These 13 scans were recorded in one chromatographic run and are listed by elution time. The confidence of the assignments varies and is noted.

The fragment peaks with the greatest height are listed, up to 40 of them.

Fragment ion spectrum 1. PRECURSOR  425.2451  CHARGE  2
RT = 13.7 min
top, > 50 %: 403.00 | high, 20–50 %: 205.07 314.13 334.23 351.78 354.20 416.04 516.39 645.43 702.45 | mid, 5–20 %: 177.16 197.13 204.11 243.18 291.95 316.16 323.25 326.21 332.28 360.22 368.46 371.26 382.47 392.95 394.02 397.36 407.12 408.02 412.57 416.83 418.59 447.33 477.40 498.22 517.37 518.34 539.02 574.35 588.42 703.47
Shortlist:
#1 FGEIAK[Carbamidomethyl]K	likely
#2 FGEIAKK[Carbamidomethyl]	unlikely
Same sequence; the site is what is uncertain.
Precursor neutral mass: 848.476 Da
Ion assignments, taking the likeliest candidate: 516.39: y4, 416.04: parent-18(2+), 334.23: b3, 645.43: y5, 702.45: y6, 205.07: b2, 351.78: y6(2+), 517.37: y4 isotope, 332.28: y2, 447.33: b4, 177.16: a2, 323.25: y5(2+), 316.16: b3-18, 518.34: b5

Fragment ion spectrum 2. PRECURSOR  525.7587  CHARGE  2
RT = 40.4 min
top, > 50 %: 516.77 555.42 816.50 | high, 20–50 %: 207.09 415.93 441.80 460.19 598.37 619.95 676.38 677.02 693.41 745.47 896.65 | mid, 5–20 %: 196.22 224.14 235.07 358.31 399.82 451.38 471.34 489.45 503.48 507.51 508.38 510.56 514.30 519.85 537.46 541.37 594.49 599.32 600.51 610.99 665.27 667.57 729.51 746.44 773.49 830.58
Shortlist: no confident match
Precursor neutral mass: 1049.503 Da

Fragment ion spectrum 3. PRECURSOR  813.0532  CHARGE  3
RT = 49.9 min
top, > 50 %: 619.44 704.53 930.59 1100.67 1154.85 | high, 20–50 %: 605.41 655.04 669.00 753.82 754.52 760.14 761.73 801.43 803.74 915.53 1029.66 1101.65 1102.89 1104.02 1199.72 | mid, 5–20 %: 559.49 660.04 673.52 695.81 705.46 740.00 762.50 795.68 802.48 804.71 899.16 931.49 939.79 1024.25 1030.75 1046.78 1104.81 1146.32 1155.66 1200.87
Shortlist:
#1 KTC[Carbamidomethyl]SYC[Carbamidomethyl]N[Deamidated]GAGHVAVEQNTILGR at M+1	probable
Calculated monoisotopic mass: 2435.1322 Da | Bond coverage: 13 of 21 | Precursor neutral mass: 2436.138 Da (M+1 peak) | Residues the ladder does not order: S4-Y5, C6-N7, G8-H11, T18-I19, L20-R22
Ion assignments: 1100.67: y10, 619.44: b11(2+), 704.53: b13(2+), 930.59: y8, 1154.85: y21(2+), 801.43: y7, 1101.65: y10 isotope, 761.73: y15(2+), 669.00: b12(2+) or y12(2+), 1029.66: y9, 915.53: b7, 753.82: b14(2+), 1199.72: y11, 1104.02: y20(2+), 1030.75: y9 isotope, 802.48: y7 isotope, 931.49: y8 isotope, 673.52: y6, 1024.25: y19(2+), 939.79: b17(2+), 660.04: b12-18(2+) or y12-18(2+), 1200.87: y11 isotope, 559.49: y5, 1046.78: b19(2+), 899.16: y17(2+)

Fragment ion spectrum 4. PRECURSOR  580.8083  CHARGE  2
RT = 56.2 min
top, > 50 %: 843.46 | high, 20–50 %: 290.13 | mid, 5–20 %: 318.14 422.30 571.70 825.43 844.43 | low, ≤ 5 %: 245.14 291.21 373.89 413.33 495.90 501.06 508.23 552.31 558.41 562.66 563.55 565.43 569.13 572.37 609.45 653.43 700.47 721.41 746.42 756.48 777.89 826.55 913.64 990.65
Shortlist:
#1 [Carbamidomethyl]-IFPHTPYTK	probable
Calculated monoisotopic mass: 1159.6026 Da | Precursor error: -0.5 ppm | Bond coverage: 4 of 8 | Precursor neutral mass: 1159.602 Da | Residues the ladder does not order: P3-H4, P6-K9
Ion assignments: 843.46: y7, 290.13: a2, 844.43: y7 isotope, 422.30: y7(2+), 571.70: parent-18(2+), 318.14: b2, 825.43: y7-18, 508.23: y4, 413.33: y7-18(2+), 609.45: y5, 495.90: y8(2+), 990.65: y8, 826.55: y7-18 isotope

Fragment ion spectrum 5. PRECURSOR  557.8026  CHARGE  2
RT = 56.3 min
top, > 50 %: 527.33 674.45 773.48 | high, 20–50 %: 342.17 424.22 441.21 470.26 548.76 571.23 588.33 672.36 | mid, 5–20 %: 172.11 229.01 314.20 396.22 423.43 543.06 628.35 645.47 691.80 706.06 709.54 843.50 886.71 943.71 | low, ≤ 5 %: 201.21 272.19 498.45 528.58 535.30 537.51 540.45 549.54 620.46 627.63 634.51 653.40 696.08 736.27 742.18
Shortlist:
#1 [Carbamidomethyl]-GGGIVFGPTPR	possible
Precursor neutral mass: 1113.591 Da
Ion assignments: 674.45: y6, 773.48: y7, 527.33: y5, 342.17: b4, 470.26: y4, 441.21: b5, 548.76: parent-18(2+), 588.33: b6, 424.22: b5-17, 314.20: a4, 628.35: b7-17, 645.47: b7, 229.01: b3, 943.71: y9, 843.50: b9, 172.11: b2, 423.43: b5-18, 272.19: y2, 201.21: a3

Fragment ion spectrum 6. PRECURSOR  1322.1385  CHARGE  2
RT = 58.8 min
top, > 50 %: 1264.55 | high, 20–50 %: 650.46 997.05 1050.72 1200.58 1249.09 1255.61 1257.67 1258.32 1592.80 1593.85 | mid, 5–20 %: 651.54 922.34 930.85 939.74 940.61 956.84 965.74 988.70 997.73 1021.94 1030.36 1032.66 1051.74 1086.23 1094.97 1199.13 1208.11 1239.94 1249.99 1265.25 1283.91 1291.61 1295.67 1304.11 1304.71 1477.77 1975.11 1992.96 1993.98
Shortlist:
#1 DIPEEEREQLHTDREDGIYVAK at M+1	likely
#2 DIPEEEREQ[Deamidated]LHTDREDGIYVAK	unlikely
Either deamidation, or the instrument picked a heavier isotope.
Precursor neutral mass: 2642.262 Da (M+1 peak)
Ion assignments, taking the likeliest candidate: 1264.55: y21(2+), 1592.80: b13, 1050.72: y9, 1593.85: b13 isotope, 650.46: y6, 997.05: b16(2+), 939.74: b15(2+), 1992.96: b16, 1051.74: y9 isotope, 1030.36: y17(2+), 1993.98: b16 isotope, 1032.66: y9-18, 1975.11: b16-18, 1477.77: b12, 1094.97: y18(2+), 965.74: y16(2+), 651.54: y6 isotope, 956.84: y16-18(2+)

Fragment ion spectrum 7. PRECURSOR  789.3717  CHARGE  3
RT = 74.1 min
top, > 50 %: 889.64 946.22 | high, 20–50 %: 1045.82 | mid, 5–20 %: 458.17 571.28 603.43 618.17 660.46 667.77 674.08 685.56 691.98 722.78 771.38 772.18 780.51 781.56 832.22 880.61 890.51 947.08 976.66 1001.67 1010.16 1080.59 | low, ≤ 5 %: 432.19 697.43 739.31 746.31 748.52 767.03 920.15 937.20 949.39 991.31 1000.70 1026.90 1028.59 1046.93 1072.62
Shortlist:
#1 EFAQLN[Deamidated]GEEINEQPSNFKDR	likely
Precursor neutral mass: 2365.093 Da
Ion assignments: 889.64: y15(2+), 946.22: y16(2+), 1045.82: y18(2+), 832.22: y14(2+), 674.08: y17(3+) or y11(2+), 1010.16: y17(2+), 571.28: b5-18, 458.17: b4-18

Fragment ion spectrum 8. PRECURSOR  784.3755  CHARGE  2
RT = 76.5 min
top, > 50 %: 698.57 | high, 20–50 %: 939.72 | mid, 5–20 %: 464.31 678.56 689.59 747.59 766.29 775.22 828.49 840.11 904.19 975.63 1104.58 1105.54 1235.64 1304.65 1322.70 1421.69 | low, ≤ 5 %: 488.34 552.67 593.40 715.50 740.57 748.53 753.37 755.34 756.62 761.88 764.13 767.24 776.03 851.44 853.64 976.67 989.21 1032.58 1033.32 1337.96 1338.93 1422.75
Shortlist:
#1 [Carbamidomethyl]-DAGREELFEMSVK	possible
#2 D[Carbamidomethyl]AGREELFEMSVK	unlikely
Same sequence; the site is what is uncertain.
Precursor neutral mass: 1566.736 Da
Ion assignments, taking the likeliest candidate: 698.57: y12(2+), 1104.58: b9, 775.22: parent-18(2+), 975.63: b8, 1421.69: b12, 828.49: b7, 1105.54: b9 isotope, 464.31: y4, 1235.64: b10, 1322.70: b11, 1304.65: b11-18, 715.50: b6, 1422.75: b12 isotope, 593.40: y5, 976.67: b8 isotope, 740.57: y6, 853.64: y7

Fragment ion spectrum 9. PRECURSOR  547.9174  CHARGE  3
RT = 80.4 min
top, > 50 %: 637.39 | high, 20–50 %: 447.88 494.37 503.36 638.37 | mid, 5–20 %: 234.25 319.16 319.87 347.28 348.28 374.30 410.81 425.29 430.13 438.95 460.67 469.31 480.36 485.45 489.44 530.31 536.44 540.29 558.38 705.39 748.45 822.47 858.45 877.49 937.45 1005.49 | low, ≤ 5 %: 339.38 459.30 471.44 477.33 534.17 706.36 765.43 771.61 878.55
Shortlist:
#1 FSHSVFN[Deamidated]GQPDFMK	confident
Calculated monoisotopic mass: 1640.7293 Da | Precursor error: +0.6 ppm | Bond coverage: 7 of 13 | Precursor neutral mass: 1640.730 Da | Residues the ladder does not order: F1-S4, P10-D11, F12-K14
Ion assignments: 637.39: y5, 503.36: b9(2+), 494.37: b9-18(2+), 638.37: y5 isotope, 319.16: y5(2+), 530.31: a5, 705.39: b6, 469.31: y8(2+), 1005.49: b9, 410.81: b7(2+), 937.45: y8, 558.38: b5, 877.49: b8, 822.47: y7, 425.29: y3, 706.36: b6 isotope, 459.30: b4, 765.43: y6

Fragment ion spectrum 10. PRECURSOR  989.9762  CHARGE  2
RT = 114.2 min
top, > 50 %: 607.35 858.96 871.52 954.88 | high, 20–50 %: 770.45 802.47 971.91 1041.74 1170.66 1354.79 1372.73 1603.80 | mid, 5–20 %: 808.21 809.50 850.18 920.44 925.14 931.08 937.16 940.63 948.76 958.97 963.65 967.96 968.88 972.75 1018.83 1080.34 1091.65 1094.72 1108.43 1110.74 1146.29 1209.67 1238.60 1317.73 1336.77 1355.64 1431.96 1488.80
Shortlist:
#1 VYLN[Deamidated]GNFEGITYPESFK	probable
Calculated monoisotopic mass: 1977.9360 Da | Precursor error: +0.9 ppm | Bond coverage: 11 of 16 | Precursor neutral mass: 1977.938 Da | Residues the ladder does not order: G9-I10, P13-K17
Ion assignments: 858.96: y15(2+), 607.35: y5, 871.52: y7, 1603.80: y14, 1041.74: y9, 770.45: y6, 1372.73: b12, 1170.66: y10, 802.47: y14(2+), 1354.79: b12-18, 850.18: y15-18(2+), 1317.73: y11, 1431.96: y12, 940.63: y16(2+), 1091.65: b10-17, 1488.80: y13, 920.44: b8-18, 1209.67: b11, 809.50: b7

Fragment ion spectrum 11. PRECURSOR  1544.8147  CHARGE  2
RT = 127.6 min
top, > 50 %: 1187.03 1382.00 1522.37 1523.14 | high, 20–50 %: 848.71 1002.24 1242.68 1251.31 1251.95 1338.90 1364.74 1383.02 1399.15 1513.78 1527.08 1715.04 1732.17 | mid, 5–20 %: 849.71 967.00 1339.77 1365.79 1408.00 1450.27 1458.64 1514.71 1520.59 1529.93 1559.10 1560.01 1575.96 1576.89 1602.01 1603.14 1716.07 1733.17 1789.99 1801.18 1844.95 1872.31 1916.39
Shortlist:
#1 TATSPEEALAN[Deamidated]AAEIGYPVVVRPSYVLGGR	possible
#2 TATSPEEALANAAEIGYPVVVRPSYVLGGR at M+1	possible
Either deamidation, or the instrument picked a heavier isotope.
Precursor neutral mass: 3087.615 Da
Ion assignments, taking the likeliest candidate: 1382.00: y13-17, 1251.95: y24(2+), 1364.74: y26(2+), 1002.24: y19(2+), 848.71: y8, 1399.15: y13, 1732.17: y16, 1383.02: y13-17 isotope, 1602.01: y15-17, 1603.14: y15-17 isotope, 1733.17: y16 isotope, 849.71: y8 isotope, 967.00: y18(2+)

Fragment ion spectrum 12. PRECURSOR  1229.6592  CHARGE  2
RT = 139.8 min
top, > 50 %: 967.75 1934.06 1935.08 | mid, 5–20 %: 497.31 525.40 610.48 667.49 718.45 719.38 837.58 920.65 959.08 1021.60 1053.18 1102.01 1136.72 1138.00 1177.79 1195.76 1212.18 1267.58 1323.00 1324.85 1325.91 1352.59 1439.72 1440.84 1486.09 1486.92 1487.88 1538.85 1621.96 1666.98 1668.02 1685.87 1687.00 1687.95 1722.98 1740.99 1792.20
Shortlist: unassigned
Precursor neutral mass: 2457.304 Da

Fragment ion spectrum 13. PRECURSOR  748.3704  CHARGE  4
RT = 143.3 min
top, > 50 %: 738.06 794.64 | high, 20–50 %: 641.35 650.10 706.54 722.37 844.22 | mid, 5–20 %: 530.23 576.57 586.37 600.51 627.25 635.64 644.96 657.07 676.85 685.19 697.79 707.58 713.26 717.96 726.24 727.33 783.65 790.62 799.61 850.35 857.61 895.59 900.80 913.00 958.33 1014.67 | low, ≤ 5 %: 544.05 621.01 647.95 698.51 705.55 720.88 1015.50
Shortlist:
#1 [Carbamidomethyl]-VHDDFNENDLVLGEYAATVIGMEILR	unlikely
#2 VHDDFNENDLVLGE[Carbamidomethyl]YAATVIGMEILR	unlikely
#3 VHDDFNENDLVLGEYAATVIGM[Carbamidomethyl]EILR	unlikely
Same sequence; the site is what is uncertain.
Precursor neutral mass: 2989.452 Da
Ion assignments, taking the likeliest candidate: 530.23: y4

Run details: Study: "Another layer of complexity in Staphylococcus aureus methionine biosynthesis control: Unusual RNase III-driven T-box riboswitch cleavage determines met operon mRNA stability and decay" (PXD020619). Organism of origin: Staphylococcus aureus subsp. aureus str. Newman. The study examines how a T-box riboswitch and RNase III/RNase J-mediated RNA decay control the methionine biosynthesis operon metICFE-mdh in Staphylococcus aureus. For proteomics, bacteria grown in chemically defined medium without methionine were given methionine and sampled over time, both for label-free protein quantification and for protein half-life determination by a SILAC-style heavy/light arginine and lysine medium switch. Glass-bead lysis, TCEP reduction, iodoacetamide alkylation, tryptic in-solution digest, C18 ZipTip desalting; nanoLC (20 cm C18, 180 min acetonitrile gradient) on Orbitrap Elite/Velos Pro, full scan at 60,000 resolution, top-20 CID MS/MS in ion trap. Experimental condition: strain: Newman; material: cells; medium: chemically defined medium without methionine; treatment: methionine addition after methionine deprivation; dose: 10 mM methionine; time: 240 min after methionine addition; method: Orbitrap Elite, label-free. The proteins underwent trypsin digestion. How were the ions fragmented? By CID. MS2 resolution: low (0.5 m/z tolerance).